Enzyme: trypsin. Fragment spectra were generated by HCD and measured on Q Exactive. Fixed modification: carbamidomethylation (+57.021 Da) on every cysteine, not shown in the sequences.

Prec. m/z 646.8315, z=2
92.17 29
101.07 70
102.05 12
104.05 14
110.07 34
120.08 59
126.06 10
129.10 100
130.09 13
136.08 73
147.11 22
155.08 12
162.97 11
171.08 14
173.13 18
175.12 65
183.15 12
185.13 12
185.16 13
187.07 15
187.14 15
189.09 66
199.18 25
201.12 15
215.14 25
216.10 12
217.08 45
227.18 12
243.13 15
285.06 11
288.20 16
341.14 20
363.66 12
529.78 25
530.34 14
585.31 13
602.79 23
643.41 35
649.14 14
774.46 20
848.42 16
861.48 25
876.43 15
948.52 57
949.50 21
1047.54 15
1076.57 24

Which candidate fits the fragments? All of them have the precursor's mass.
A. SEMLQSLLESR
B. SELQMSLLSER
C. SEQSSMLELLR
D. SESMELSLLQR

C: SEQSSMLELLR.

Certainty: 99%
Ion assignments:
mz,ion
175.12,y1
288.20,y2
530.34,y4
643.41,y5
774.46,y6
861.48,y7
948.52,y8
1076.57,y9
217.08,b2
529.78,y9-H2O++
189.09,a2
101.07,Q immonium
102.05,E immonium
104.05,M immonium